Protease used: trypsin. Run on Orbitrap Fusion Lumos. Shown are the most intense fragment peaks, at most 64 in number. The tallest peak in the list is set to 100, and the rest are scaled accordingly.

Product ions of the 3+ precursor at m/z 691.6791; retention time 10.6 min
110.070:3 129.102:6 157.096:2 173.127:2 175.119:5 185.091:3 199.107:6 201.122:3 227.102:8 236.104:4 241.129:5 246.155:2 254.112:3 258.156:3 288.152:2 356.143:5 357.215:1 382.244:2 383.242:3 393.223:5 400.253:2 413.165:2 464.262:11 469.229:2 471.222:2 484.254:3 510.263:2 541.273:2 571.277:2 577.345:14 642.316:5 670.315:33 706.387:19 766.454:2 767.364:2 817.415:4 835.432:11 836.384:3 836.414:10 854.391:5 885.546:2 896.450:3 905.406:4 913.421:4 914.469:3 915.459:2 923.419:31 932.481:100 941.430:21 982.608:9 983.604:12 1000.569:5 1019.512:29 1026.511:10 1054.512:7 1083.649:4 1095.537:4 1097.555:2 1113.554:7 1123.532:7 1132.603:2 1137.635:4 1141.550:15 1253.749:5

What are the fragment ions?
- 175.119: y1 +R
- 246.155: y2 +A
- 393.223: y3 +F
- 464.262: y4 +A
- 577.345: y5 +L
- 706.387: y6 +E
- 835.432: y7 +E
- 932.481: y8 +P
- 1019.512: y9 +S
- 510.263: y9^2
- 1132.603: y10 +L
- 258.156: b2 +TR
- 484.254: b4 +PE
- 541.273: b5 +G
- 670.315: b6 +E
- 767.364: b7 +P
- 854.391: b8 +S
- 941.430: b9 +S
- 471.222: b9^2
- 1054.512: b10 +L
- 1141.550: b11 +S
- 571.277: b11^2
- 817.415: y7-H2O
- 914.469: y8-H2O
- 915.459: y8-NH3
- 241.129: b2-NH3
- 836.384: b8-H2O
- 923.419: b9-H2O
- 1123.532: b11-H2O
- 642.316: a6
- 1113.554: a11
- 157.096: PS-CO internal
- 173.127: SL-CO internal
- 185.091: PS internal
- 199.107: PE-CO internal
- 201.122: SL internal
- 227.102: PE internal
- 356.143: PEE internal
- 413.165: PEGE internal
- 469.229: PEEL internal

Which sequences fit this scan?
TRPEGEPSSLSPEELAFAR (high)